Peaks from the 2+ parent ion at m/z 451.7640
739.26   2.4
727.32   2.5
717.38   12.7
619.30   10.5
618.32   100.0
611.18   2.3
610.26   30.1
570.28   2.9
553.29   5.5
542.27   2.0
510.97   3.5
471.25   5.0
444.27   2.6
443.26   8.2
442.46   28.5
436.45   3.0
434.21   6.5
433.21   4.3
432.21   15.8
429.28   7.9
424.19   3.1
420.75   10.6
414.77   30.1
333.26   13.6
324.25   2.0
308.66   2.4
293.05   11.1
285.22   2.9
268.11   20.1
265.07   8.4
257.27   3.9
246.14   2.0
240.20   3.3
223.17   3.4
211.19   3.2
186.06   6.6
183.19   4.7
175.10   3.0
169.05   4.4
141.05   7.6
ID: [Carbamidomethyl]-KVWVSAR, likely, 80% / K[Carbamidomethyl]VWVSAR, long shot, 10%
Precursor neutral mass: 901.513 Da
Fragment matches under the best match: y1 = 175.10, y2 = 246.14, y3 = 333.26, y4 = 432.21, y5 = 618.32, y6 = 717.38, b1 = 186.06, b2 = 285.22, b3 = 471.25, b4 = 570.28, b2-NH3 = 268.11, b4-NH3 = 553.29, a2 = 257.27, y4 M+1 = 433.21, y5 M+1 = 619.30

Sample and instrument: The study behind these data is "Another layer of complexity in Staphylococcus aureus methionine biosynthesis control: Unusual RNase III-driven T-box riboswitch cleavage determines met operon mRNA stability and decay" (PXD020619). The sample material stems from Staphylococcus aureus subsp. aureus str. Newman. Protease for the digest: trypsin. Fragmentation mode: CID. Fragment tolerance: 0.5 m/z.